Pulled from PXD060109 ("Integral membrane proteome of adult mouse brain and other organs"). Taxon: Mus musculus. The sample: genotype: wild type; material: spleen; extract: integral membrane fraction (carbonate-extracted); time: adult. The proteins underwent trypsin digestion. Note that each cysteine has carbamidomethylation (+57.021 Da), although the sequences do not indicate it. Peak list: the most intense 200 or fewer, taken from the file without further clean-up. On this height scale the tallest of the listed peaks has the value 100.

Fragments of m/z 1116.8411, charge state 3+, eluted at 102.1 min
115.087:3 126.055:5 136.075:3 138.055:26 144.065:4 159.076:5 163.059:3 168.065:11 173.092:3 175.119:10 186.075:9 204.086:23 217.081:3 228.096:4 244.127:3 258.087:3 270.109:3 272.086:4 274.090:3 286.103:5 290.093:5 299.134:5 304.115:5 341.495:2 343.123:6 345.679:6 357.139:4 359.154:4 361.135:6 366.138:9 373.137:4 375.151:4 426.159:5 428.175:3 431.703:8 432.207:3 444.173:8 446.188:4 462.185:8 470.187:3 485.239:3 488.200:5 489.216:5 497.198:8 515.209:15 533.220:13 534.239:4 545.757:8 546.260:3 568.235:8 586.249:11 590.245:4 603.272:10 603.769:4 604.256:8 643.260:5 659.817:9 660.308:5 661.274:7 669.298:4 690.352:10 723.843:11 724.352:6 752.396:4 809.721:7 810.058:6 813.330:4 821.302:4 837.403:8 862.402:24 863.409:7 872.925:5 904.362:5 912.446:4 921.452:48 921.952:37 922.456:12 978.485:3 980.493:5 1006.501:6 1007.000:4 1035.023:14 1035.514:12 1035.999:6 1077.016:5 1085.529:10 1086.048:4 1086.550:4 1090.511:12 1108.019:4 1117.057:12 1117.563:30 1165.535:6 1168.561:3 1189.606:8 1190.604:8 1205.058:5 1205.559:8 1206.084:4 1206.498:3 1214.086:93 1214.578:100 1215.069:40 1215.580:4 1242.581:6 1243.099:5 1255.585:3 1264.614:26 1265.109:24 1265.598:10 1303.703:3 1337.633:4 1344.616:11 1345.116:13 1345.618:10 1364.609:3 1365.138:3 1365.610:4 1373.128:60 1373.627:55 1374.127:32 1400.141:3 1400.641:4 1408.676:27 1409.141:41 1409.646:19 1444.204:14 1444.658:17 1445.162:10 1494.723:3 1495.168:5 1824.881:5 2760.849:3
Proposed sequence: ASSDTAAGCTPCTGGLPANIQLDIDGDRETER
Conf.: very strong
Molecular formula: C133H218N42O55S2; Calculated monoisotopic mass: 3347.4994 Da; Precursor error: +0.6 ppm; Bond coverage: 23 of 31; Source protein: Ras GTPase-activating protein 3 (Rasa3, Q60790); Protein positions: 701-732; Organism: Mus musculus; Precursor neutral mass: 3347.501 Da; Order not shown by the fragments: A1-S2, S3-D4, G15-L16, N19-I20, G26-D27, R28-E31
Fragment matches:
159.076	b2
173.092	TA internal
175.119	y1
217.081	DT internal
228.096	b3-H2O
244.127	TAA internal
286.103	SDT-H2O internal
304.115	SDT internal
343.123	b4-H2O
345.679	y5^2
359.154	DTAA internal
361.135	b4
375.151	SDTA internal
431.703	y7^2
432.207	y7^2 13C
444.173	b5-H2O
462.185	b5
489.216	y8^2
515.209	b6-H2O
533.220	b6
545.757	y9^2
546.260	y9^2 13C
586.249	b7-H2O
603.272	y10^2
603.769	y10^2 13C
604.256	b7
643.260	b8-H2O
659.817	y11^2
661.274	b8
690.352	y5
723.843	y12^2
821.302	b9
837.403	y14^2
862.402	y7
863.409	y7 13C
872.925	y15^2
912.446	y16-H2O^2
921.452	y16^2
921.952	y16^2 13C
922.456	y16^2 13C2
1006.501	y18^2
1007.000	y18^2 13C
1035.023	y19^2
1077.016	y20-NH3^2
1085.529	y20^2
1090.511	y9
1165.535	y21^2
1205.058	y22-H2O^2
1205.559	y22-H2O^2 13C
1214.086	y22^2
1214.578	y22^2 13C
1255.585	y23-H2O^2
1264.614	y23^2
1265.109	y23^2 13C
1344.616	y24^2
1345.116	y24^2 13C
1345.618	y24^2 13C2
1364.609	y25-NH3^2
1373.128	y25^2
1373.627	y25^2 13C
1374.127	y25^2 13C2
1400.141	y26-NH3^2
1400.641	y26-NH3^2 13C
1824.881	y16-NH3